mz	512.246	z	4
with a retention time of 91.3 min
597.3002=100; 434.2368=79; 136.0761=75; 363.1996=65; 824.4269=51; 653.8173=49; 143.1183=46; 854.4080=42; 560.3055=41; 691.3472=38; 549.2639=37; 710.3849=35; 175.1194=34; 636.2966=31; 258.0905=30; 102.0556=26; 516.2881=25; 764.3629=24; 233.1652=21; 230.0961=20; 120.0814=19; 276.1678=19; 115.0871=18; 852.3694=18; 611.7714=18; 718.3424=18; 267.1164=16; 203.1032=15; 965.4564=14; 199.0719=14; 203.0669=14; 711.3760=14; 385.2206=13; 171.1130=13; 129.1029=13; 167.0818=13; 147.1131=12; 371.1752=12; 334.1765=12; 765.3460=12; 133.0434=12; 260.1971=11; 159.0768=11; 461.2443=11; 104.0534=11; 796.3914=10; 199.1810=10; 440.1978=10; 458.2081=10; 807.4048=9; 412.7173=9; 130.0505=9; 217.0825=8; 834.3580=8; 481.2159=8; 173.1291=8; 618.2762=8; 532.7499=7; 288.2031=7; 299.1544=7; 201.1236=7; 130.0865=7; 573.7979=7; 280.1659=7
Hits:
- LRDPDINPC(+57.02)LSESDASTR - 0.99
Chemical formula: C82H136N26O33S | Theoretical neutral mass: 2044.9484 Da | Share of listed intensity explained: 54% | Bonds covered: 14 of 17 | Source protein: Coiled-coil-helix-coiled-coil-helix domain-containing protein 7 (CHCHD7, Q9BUK0) | Protein positions: 8-25 | Species: Homo sapiens | Precursor neutral mass: 2044.955 Da | Residues whose order the peaks leave open: L1-D3, P4-D5
Matched peaks: 102.0556 (E immonium) | 133.0434 (C(cam) immonium) | 159.0768 (internal AS) | 173.1291 (internal LS-CO) | 175.1194 (y1) | 199.0719 (internal SE-H2O) | 201.1236 (internal LS) | 203.0669 (internal SD) | 217.0825 (internal SE) | 230.0961 (internal PC(+57.02)-CO) | 258.0905 (internal PC(+57.02)) | 276.1678 (y2) | 299.1544 (b5++) | 363.1996 (y3) | 371.1752 (internal PC(+57.02)L) | 385.2206 (b3) | 412.7173 (b7++) | 434.2368 (y4) | 458.2081 (internal PC(+57.02)LS) | 461.2443 (b8++) | 532.7499 (b9-NH3++) | 549.2639 (y5) | 597.3002 (b5) | 611.7714 (y11++) | 636.2966 (y6) | 710.3849 (b6) | 765.3460 (y7) | 807.4048 (b7-NH3) | 824.4269 (b7) | 834.3580 (y8-H2O) | 852.3694 (y8) | 965.4564 (y9)

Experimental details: Species sampled: Homo sapiens. The sample: material: colorectal tissue, microdissected cells (FFPE); clinical group: adenoma. The sample was digested using trypsin. Fragmentation type: HCD.